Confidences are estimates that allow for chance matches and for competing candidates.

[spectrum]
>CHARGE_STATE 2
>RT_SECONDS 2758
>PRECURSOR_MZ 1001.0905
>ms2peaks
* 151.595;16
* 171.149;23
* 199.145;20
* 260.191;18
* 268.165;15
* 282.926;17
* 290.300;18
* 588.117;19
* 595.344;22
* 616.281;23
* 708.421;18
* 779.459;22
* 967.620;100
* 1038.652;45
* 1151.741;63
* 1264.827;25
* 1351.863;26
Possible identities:
- VVSYNSSLLAPIAVDVILK (0.90)
PTMs: none
Molecular formula: C93H157N21O27
Intensity explained: 69%
Bonds covered: 6 of 18
Measured neutral mass: 2000.166 Da
Fragment matches:
- a2, 171.149
- b2, 199.145
- b3-H2O, 268.165
- int PIAVDV, 595.344
- y9, 967.620
- y10, 1038.652
- y11, 1151.741
- y12, 1264.827
- y13, 1351.863

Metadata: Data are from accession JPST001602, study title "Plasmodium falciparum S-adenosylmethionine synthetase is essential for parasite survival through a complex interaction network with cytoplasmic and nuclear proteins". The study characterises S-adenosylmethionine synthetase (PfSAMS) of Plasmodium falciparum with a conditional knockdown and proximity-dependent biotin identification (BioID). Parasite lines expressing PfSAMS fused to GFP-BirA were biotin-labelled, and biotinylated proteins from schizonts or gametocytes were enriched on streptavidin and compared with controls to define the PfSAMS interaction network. Protease used: trypsin. Ions fragmented via HCD.